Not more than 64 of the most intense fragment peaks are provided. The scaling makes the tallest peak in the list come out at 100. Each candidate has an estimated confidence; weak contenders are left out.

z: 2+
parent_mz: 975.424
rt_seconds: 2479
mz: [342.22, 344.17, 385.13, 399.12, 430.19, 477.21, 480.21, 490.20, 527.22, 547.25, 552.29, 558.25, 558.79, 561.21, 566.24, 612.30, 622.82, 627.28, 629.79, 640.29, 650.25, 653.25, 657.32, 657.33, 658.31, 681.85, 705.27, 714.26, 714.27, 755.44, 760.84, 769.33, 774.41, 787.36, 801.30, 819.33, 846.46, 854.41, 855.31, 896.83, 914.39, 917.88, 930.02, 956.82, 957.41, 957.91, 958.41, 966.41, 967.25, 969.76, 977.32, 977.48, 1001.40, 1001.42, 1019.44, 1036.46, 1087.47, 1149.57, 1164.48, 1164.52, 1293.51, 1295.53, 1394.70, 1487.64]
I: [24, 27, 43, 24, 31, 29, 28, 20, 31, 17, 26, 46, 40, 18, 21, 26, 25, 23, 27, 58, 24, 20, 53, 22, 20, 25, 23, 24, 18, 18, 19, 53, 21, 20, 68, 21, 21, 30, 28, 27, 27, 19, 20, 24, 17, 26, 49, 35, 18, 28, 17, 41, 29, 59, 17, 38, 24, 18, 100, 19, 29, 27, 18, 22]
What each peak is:
ion	m/z
y5	714.27
y6 +S	801.30
y7 +L	914.39
y8 +S	1001.42
y9 +Y	1164.48
y10 +E	1293.51
y12²⁺ +NL	760.84
b4	430.19
b6 +NL	657.32
b9 +EYS	1036.46
b5-NH3	527.22
b6-NH3	640.29
b7-NH3	769.33
b9-NH3	1019.44
precursor-H2O²⁺	966.41
Likeliest peptide: VQDSNLEYSLSDEYC[Carbamidomethyl]K (confidence 0.90)
Cleavages seen: 7 of 15
Protein: Dedicator of cytokinesis protein 11 (DOCK11, Q5JSL3)
Residues: 1096-1111
Organism: Homo sapiens

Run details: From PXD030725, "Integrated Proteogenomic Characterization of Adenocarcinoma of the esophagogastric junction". The sample under study is from Homo sapiens. Sample conditions: material: esophagogastric junction tissue. The enzyme used for digestion was trypsin. Data acquired on autoflex.